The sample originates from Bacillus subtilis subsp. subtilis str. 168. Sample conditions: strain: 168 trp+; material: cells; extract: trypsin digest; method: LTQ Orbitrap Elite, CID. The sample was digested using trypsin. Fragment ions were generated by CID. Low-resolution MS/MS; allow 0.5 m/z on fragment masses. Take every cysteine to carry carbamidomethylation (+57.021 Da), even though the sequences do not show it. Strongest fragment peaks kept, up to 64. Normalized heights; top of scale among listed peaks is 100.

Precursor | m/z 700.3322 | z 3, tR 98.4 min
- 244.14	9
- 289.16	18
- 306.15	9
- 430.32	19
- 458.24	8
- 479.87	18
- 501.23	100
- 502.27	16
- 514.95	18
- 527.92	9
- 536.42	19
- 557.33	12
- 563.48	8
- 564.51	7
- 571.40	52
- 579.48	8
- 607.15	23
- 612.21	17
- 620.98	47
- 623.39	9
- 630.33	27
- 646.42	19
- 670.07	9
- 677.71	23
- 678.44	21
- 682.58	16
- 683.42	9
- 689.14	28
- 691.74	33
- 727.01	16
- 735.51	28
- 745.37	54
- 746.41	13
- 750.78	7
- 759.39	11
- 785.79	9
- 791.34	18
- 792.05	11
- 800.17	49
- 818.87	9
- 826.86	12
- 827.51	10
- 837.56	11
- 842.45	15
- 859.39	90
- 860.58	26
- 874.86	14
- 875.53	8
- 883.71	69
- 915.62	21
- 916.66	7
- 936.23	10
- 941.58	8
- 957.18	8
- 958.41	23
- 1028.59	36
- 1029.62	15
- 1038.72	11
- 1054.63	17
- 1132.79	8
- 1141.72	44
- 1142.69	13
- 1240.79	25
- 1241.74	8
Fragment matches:
289.16	y2
501.23	y4
630.33	y5
745.37	y6
859.39	y7
430.32	y7²⁺
958.41	y8
536.42	y9²⁺
826.86	y14²⁺
883.71	y15²⁺
957.18	y16²⁺
1028.59	b8
514.95	b8²⁺
1141.72	b9
571.40	b9²⁺
1240.79	b10
620.98	b10²⁺
735.51	b12²⁺
800.17	b13²⁺
306.15	a2
479.87	y8²⁺ or y12³⁺
502.27	y4 M+1
746.41	y6 M+1
860.58	y7 M+1
1029.62	b8 M+1
1142.69	b9 M+1
1241.74	b10 M+1
Candidate: WFLSEHEVLVNDEPDNR
Match confidence: firm
Modified residues: none; Calculated mass: 2097.9756 Da; Mass error: -0.4 ppm; Share of listed intensity explained: 63%; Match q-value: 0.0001; Protein's organism: Bacillus subtilis; Neutral mass: 2097.975 Da